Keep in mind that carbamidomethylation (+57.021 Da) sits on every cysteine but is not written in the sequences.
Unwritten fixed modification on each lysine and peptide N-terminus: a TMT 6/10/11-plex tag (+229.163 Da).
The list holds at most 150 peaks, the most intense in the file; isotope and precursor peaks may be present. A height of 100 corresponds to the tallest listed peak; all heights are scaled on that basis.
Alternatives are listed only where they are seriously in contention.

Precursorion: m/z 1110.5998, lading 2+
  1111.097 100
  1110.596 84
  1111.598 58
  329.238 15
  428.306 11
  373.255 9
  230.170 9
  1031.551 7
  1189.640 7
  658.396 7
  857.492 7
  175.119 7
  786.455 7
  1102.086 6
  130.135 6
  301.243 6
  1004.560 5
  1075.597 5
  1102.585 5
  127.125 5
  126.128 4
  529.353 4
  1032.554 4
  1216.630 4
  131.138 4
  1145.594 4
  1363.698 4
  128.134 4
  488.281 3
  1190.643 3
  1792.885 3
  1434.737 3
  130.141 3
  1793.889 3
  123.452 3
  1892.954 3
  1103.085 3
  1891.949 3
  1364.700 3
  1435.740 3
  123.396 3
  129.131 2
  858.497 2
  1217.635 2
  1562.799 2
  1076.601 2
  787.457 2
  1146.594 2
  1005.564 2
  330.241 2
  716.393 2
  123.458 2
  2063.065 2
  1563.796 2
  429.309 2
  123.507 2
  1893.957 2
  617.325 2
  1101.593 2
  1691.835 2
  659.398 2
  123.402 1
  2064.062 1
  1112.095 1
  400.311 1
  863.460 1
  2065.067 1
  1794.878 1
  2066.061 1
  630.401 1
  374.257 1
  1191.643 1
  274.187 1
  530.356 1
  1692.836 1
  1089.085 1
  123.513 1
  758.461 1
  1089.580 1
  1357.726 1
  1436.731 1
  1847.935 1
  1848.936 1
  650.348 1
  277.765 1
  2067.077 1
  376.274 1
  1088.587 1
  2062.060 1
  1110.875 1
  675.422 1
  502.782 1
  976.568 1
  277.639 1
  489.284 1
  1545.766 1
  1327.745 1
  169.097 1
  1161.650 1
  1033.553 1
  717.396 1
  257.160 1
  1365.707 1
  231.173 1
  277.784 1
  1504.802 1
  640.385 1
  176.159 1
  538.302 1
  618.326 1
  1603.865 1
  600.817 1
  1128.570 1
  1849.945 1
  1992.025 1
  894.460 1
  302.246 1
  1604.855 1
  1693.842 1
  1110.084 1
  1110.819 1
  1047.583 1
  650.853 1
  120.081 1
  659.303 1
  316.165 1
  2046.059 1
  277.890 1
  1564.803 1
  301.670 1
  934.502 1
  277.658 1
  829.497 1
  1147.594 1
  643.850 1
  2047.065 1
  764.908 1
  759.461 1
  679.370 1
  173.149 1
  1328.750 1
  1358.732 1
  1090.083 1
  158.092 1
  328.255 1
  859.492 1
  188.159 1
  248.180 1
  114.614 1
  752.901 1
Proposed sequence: VVTEQAFANPAFVEDVVR [very high]
Elemental formula: C98[13C]4H159N24[15N]O30; Mass error: +2.8 ppm; Bond coverage: 17 of 17; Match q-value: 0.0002; Organism: Oceanidesulfovibrio marinus; Stretches of unproven order: none
Fragment annotation: 120.081 (imm. F) | 126.128 (reporter) | 127.125 (reporter) | 128.134 (reporter) | 129.131 (reporter) | 130.135 (reporter) | 130.141 (reporter) | 131.138 (reporter) | 158.092 (y1-NH3) | 169.097 (int PA) | 175.119 (y1) | 230.170 (whole tag) | 231.173 (whole tag iso1) | 257.160 (y2-NH3) | 274.187 (y2) | 301.243 (a1) | 302.246 (a1 iso1) | 316.165 (int PAF) | 329.238 (b1) | 330.241 (b1 iso1) | 373.255 (y3) | 374.257 (y3 iso1) | 400.311 (a2) | 428.306 (b2) | 429.309 (b2 iso1) | 488.281 (y4) | 489.284 (y4 iso1) | 529.353 (b3) | 530.356 (b3 iso1) | 617.325 (y5) | 618.326 (y5 iso1) | 630.401 (a4) | 640.385 (b4-H2O) | 658.396 (b4) | 659.303 (int PAFVED) | 659.398 (b4 iso1) | 716.393 (y6) | 717.396 (y6 iso1) | 758.461 (a5) | 759.461 (a5 iso1) | 786.455 (b5) | 787.457 (b5 iso1) | 829.497 (a6) | 857.492 (b6) | 858.497 (b6 iso1) | 863.460 (y7) | 934.502 (y8) | 976.568 (a7) | 1004.560 (b7) | 1005.564 (b7 iso1) | 1031.551 (y9) | 1032.554 (y9 iso1) | 1033.553 (y9 iso2) | 1075.597 (b8) | 1076.601 (b8 iso1) | 1101.593 (p-H2O²⁺) | 1102.086 (p-NH3²⁺) | 1102.585 (p-NH3²⁺ iso1) | 1103.085 (p-NH3²⁺ iso2) | 1110.596 (p²⁺) | 1111.097 (p²⁺ iso1) | 1111.598 (p²⁺ iso2) | 1112.095 (p²⁺ iso3) | 1128.570 (y10-NH3) | 1145.594 (y10) | 1146.594 (y10 iso1) | 1147.594 (y10 iso2) | 1161.650 (a9) | 1189.640 (b9) | 1190.643 (b9 iso1) | 1191.643 (b9 iso2) | 1216.630 (y11) | 1217.635 (y11 iso1) | 1357.726 (b11) | 1358.732 (b11 iso1) | 1363.698 (y12) | 1364.700 (y12 iso1) | 1365.707 (y12 iso2) | 1434.737 (y13) | 1435.740 (y13 iso1) | 1436.731 (y13 iso2) | 1504.802 (b12) | 1545.766 (y14-NH3) | 1562.799 (y14) | 1563.796 (y14 iso1) | 1564.803 (y14 iso2) | 1603.865 (b13) | 1604.855 (b13 iso1) | 1691.835 (y15) | 1692.836 (y15 iso1) | 1693.842 (y15 iso2) | 1792.885 (y16) | 1793.889 (y16 iso1) | 1794.878 (y16 iso2) | 1847.935 (b15) | 1848.936 (b15 iso1) | 1849.945 (b15 iso2) | 1891.949 (y17) | 1892.954 (y17 iso1) | 1893.957 (y17 iso2) | 2046.059 (b17) | 2047.065 (b17 iso1)

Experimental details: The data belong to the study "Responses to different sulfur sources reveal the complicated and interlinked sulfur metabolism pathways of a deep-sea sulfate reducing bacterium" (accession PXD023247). Sample organism: Oceanidesulfovibrio marinus. Recorded for this sample: run type: fraction series; strain: CS1; material: cells. The digestion used trypsin. MS2 spectra: HCD, acquired on Q Exactive Plus.